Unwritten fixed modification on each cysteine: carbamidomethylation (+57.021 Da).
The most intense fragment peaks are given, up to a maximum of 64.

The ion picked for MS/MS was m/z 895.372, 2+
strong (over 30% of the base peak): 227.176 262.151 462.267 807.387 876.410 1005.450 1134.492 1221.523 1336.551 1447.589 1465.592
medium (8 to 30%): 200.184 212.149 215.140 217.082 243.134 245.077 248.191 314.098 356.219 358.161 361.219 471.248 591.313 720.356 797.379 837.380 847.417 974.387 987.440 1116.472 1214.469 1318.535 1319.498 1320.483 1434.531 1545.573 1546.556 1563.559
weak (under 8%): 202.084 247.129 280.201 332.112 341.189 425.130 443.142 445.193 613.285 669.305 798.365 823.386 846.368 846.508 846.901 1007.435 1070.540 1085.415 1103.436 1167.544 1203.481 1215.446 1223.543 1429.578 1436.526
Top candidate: LLEDSEES[+79.9663]SEETVSR - 0.90 / LLEDSEESS[+79.9663]EETVSR - 0.05
The doubt is over which residue is modified.
Modified residues: phosphorylation on S8
Calculated mass: 1788.7302 Da
Explained intensity: 77%
Bonds covered: 11 of 14
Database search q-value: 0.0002
Protein match: Pre-mRNA-splicing factor ATP-dependent RNA helicase DHX16 (DHX16, O60231)
Position in protein: 99-113
Taxon: Homo sapiens
Stretches of unproven order: S5-E6, S14-R15
Peak assignments (first sequence): 215.140 int(LE-CO) | 217.082 int(SE) | 227.176 b_2 | 243.134 int(LE) | 245.077 int(ED) | 262.151 y_2 | 314.098 int(EDS-H2O) | 332.112 int(EDS) | 356.219 b_3 | 358.161 int(LED) | 361.219 y_3 | 445.193 int(LEDS) | 462.267 y_4 | 471.248 b_4 | 591.313 y_5 | 669.305 b_6-H2O | 720.356 y_6 | 798.365 b_7-H2O | 807.387 y_7 | 876.410 y_8-H3PO4 | 974.387 y_8 | 1005.450 y_9-H3PO4 | 1085.415 y_9-H2O | 1103.436 y_9 | 1134.492 y_10-H3PO4 | 1214.469 y_10-H2O | 1215.446 y_10-NH3 | 1221.523 y_11-H3PO4 | 1319.498 y_11 | 1336.551 y_12-H3PO4 | 1434.531 y_12 | 1465.592 y_13-H3PO4 | 1545.573 y_13-H2O | 1546.556 y_13-NH3 | 1563.559 y_13

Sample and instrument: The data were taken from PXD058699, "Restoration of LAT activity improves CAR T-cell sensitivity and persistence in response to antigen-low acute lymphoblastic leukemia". Source organism: Homo sapiens. Protein digestion was performed with trypsin. Acquisition was done on Q Exactive HF-X. The peak lists were processed by MaxQuant, which moves fragments of known charge to their 1+ m/z.